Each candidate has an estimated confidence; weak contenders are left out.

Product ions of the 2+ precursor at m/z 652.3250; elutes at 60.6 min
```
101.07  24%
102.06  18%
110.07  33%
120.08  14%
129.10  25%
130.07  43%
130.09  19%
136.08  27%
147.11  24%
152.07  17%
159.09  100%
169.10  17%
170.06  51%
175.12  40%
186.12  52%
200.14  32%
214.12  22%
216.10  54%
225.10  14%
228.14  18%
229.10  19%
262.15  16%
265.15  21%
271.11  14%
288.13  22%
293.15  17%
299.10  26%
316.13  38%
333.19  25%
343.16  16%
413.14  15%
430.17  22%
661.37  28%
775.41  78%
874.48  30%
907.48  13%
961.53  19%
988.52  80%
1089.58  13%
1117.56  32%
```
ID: WENVNSQIASR
Confidence: near certain
Explained intensity: 55%
Backbone bonds with an ion: 8 of 10
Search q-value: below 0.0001
Measured neutral mass: 1302.635 Da
Order not fixed by the main ion series: S6-I8
Peak labels: {"101.07": "immonium Q", "102.06": "immonium E", "159.09": "immonium W", "175.12": "y1", "186.12": "internal NV-CO", "214.12": "internal NV", "262.15": "y2", "288.13": "a2", "316.13": "b2", "333.19": "y3", "343.16": "internal ENV", "413.14": "b3-NH3", "430.17": "b3", "661.37": "y6", "775.41": "y7", "874.48": "y8", "988.52": "y9", "1117.56": "y10"}

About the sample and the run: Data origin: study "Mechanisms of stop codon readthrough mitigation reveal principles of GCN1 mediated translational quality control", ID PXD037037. Species in the dataset: Caenorhabditis elegans and Homo sapiens. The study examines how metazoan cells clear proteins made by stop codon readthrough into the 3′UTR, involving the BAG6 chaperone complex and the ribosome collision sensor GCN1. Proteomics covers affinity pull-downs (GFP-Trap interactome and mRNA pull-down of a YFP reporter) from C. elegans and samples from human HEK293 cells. enzyme=trypsin. Recorded with HCD fragmentation (instrument: Q Exactive HF).